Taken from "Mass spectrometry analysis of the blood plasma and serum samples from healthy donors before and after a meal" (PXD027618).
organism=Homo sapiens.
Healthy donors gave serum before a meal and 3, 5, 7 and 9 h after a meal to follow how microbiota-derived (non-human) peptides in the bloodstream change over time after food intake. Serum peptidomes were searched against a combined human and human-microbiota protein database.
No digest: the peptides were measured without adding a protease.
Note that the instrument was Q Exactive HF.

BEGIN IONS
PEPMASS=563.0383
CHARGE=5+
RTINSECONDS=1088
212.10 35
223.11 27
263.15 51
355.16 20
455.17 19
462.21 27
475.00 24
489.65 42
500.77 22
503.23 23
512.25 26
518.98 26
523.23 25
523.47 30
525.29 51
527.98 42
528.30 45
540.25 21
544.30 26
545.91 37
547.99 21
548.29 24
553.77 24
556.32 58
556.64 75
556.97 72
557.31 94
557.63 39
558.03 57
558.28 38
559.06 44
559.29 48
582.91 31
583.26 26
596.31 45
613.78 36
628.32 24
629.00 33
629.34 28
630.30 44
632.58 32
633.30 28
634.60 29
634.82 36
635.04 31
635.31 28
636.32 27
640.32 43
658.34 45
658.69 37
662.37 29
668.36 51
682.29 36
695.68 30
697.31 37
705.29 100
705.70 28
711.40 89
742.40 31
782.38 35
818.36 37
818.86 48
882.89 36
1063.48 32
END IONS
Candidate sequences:
- NEKMSDPNMEANSHYGHNDDVRNH (prob. 90%)
Modified residues: none
Chemical formula: C112H167N39O43S2
Monoisotopic mass: 2810.1521 Da
Explained intensity: 24%
Cleavages seen: 9 of 23
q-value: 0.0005
Protein: Platelet endothelial cell adhesion molecule (PECAM1, P16284)
Position in protein: 649-672
Precursor neutral mass: 2810.155 Da
Order taken from the database: N1-M4, S5-D6, P7-M9, A11-S13, G16-D19, V21-H24
Peak labels:
| m/z | ion |
|---|---|
| 705.29 | b_6 |
| 525.29 | y_4 |
| 263.15 | y_4(2+) |
| 818.86 | y_14(2+)+i |
| 640.32 | y_5 |
| 818.36 | y_14(2+) |
| 545.91 | y_14(3+) |
| 882.89 | y_15(2+) |
| 613.78 | y_10(2+) |
| 682.29 | y_11(2+) |
| 1063.48 | y_9 |
| 523.23 | y_9-18(2+) |
| 503.23 | b_4 |
| 355.16 | y_9(3+) |